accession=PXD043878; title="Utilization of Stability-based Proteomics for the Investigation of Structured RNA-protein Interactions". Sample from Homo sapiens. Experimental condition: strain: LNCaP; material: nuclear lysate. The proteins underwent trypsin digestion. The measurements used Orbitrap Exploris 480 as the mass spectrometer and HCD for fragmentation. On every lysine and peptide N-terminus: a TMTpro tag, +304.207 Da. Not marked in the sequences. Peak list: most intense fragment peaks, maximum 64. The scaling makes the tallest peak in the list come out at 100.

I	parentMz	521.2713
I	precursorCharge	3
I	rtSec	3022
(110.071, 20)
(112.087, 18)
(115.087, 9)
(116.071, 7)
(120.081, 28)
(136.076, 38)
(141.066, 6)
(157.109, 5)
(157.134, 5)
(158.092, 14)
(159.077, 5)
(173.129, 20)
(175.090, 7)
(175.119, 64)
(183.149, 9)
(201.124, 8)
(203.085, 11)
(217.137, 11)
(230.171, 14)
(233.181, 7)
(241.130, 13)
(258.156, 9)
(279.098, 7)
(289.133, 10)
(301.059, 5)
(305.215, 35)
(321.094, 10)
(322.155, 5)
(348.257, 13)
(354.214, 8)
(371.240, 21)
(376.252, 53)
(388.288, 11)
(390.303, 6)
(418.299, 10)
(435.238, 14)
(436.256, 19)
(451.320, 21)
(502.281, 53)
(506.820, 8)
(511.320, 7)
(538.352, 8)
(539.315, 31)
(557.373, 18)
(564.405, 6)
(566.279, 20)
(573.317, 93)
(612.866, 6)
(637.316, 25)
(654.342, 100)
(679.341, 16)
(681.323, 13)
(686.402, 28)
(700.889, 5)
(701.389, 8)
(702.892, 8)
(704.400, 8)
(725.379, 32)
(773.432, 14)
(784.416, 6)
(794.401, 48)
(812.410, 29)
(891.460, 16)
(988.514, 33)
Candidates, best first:
- AYDASLAMLM(ox)R: 0.90
- AYDASLAM(ox)LMR: 0.10
Chemical formula: C61[13C]7H113N15[15N]2O20S2
Calculated mass: 1560.7965 Da
Error: -2.8 ppm
Bonds covered: 10 of 10
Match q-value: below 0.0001
Protein: Translation initiation factor eIF2B subunit gamma (EIF2B3, Q9NR50)
Location: 123-133
Taxon: Homo sapiens
Neutral mass: 1560.792 Da
Order not shown by the fragments: none
Ion assignments, taking the likeliest candidate: {"112.09": "R-NH3 immonium", "136.08": "Y immonium", "141.07": "AS-H2O internal", "157.11": "y1-H2O", "158.09": "y1-NH3", "159.08": "AS internal", "173.13": "SL-CO internal", "175.09": "AM-CO internal", "175.12": "y1", "201.12": "SL internal", "203.09": "AM internal", "258.16": "y2-CH4SO", "279.10": "YD internal", "305.22": "cleaved tag", "322.16": "y2", "348.26": "a1", "371.24": "y3-CH4SO", "376.25": "b1", "435.24": "y3", "502.28": "y4-CH4SO", "511.32": "a2", "539.32": "b2", "566.28": "y4", "573.32": "y5-CH4SO", "637.32": "y5", "654.34": "b3", "686.40": "y6-CH4SO", "725.38": "b4", "773.43": "y7-CH4SO", "784.42": "a5", "794.40": "b5-H2O", "812.41": "b5"}